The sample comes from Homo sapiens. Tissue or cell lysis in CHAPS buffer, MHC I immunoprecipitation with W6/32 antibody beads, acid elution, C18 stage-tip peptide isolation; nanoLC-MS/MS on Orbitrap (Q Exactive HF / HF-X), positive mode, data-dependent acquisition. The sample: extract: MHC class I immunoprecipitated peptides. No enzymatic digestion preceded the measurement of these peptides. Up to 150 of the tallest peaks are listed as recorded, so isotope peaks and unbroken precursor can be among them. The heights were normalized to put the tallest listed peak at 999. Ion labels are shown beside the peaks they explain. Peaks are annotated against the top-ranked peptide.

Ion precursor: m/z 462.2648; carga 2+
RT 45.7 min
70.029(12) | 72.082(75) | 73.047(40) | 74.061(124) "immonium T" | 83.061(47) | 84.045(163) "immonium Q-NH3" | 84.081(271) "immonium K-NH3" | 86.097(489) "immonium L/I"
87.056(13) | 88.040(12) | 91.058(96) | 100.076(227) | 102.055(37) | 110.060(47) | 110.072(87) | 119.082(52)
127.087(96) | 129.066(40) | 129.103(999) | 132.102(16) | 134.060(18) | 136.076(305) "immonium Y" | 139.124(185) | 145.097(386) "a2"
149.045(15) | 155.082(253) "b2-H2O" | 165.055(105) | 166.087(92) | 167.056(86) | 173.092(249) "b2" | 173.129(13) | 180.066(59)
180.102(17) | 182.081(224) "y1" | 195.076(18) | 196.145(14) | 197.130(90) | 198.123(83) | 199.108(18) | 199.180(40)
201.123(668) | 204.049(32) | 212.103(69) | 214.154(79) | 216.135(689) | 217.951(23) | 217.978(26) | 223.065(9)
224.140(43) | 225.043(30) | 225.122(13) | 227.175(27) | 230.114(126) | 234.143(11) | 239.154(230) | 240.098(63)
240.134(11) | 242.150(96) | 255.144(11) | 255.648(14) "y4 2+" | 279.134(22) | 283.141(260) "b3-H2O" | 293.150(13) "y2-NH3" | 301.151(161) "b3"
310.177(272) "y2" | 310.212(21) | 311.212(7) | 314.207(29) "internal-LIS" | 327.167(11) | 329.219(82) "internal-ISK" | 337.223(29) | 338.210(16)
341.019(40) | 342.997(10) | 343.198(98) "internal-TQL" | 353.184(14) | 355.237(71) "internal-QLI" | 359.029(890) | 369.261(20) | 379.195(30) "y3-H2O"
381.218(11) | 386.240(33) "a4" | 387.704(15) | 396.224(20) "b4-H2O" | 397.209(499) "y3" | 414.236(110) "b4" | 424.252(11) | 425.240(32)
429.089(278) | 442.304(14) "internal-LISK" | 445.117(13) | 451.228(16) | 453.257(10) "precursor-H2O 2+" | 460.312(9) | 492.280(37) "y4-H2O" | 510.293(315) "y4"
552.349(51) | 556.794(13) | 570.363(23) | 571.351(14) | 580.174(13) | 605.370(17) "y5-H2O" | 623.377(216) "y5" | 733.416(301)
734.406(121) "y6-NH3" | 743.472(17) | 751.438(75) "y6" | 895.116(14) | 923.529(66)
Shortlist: {"ATQLISKY": "99%"}
Mods: none; Calculated monoisotopic mass: 922.5124 Da; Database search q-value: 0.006; Protein match: Serine-protein kinase ATM (ATM, Q13315); Residues: 416-423; Neutral mass: 922.515 Da; Stretches of unproven order: A1-T2